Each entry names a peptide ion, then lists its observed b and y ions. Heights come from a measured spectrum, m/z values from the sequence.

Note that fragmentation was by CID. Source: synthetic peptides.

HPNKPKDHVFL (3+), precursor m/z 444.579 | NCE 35
132.102 2 y1
175.085 1 b3++
235.119 10 b2
239.132 1 b4++
258.152 1 y4++
279.170 43 y2
287.658 1 b5++
378.239 3 y3
379.713 3 y6++
409.219 5 b7++
428.240 3 y7++
477.749 17 b8++
492.287 1 y8++
515.298 2 y4
527.283 100 b9++
549.309 2 y9++
597.835 79 y10++
600.817 34 b10++
630.325 1 y5
702.405 1 b6
758.420 1 y6
817.432 1 b7
855.472 2 y7
954.490 1 b8
983.567 1 y8
1097.610 1 y9

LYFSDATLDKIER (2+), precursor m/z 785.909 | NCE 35
277.155 18 b2
304.162 5 y2
387.229 1 y6++
417.246 12 y3
424.223 6 b3
437.753 1 y7++
473.272 12 y8++
511.255 4 b4
530.785 8 y9++
545.341 65 y4
574.301 19 y10++
626.282 12 b5
634.332 1 b11++
647.836 100 y11++
660.367 38 y5
697.319 6 b6
729.367 54 y12++
773.452 31 y6
798.367 3 b7
874.499 56 y7
911.451 5 b8
945.536 76 y8
1026.478 14 b9
1060.563 32 y9
1147.595 55 y10
1154.573 3 b10
1267.657 8 b11
1294.664 40 y11
1396.699 13 b12
1457.727 1 y12

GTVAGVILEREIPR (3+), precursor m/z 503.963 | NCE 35
159.076 4 b2
175.119 1 y1
193.132 1 y3++
257.653 1 y4++
258.145 7 b3
272.172 2 y2
329.182 22 b4
335.703 3 y5++
385.256 3 y3
386.203 4 b5
400.225 11 y6++
456.767 12 y7++
485.272 16 b6
513.309 24 y8++
514.298 9 y4
562.843 9 y9++
563.317 15 b11++
591.354 100 y10++
598.356 4 b7
619.859 2 b12++
626.872 66 y11++
668.385 1 b13++
670.399 2 y5
676.406 73 y12++
711.440 5 b8
726.930 1 y13++
840.483 1 b9
912.526 1 y7
996.584 1 b10
1025.610 1 y8
1125.626 1 b11